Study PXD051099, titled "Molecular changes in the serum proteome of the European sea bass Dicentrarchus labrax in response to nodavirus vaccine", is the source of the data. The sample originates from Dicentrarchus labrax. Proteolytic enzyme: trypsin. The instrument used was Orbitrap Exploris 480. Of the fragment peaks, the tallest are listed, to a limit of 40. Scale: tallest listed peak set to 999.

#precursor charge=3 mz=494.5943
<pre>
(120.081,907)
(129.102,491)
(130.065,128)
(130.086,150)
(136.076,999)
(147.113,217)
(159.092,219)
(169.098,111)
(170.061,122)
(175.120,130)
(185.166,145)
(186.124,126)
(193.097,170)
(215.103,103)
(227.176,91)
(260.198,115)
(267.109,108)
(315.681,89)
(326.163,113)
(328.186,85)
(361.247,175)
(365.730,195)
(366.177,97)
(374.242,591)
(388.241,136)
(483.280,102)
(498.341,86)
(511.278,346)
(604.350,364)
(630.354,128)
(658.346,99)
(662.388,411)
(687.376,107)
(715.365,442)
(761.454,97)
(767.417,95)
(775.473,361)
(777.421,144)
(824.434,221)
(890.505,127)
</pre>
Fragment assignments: y1 = 147.113; y2 = 260.198; y3 = 361.247; y5 = 604.350; y6 = 767.417; y7 = 824.434; b4 = 511.278; b5 = 658.346; b6 = 715.365; y1-H2O = 129.102; y1-NH3 = 130.086; b2-NH3 = 326.163; a5 = 630.354; a6 = 687.376; internal PA = 169.098; imm. F = 120.081; imm. Y = 136.076; imm. W = 159.092
Possible sequences:
1) WRPAFGYGWTLK	firm
PTMs: none
Formula: C74H100N18O15
Calculated monoisotopic mass: 1480.7616 Da
Bonds covered: 7 of 11
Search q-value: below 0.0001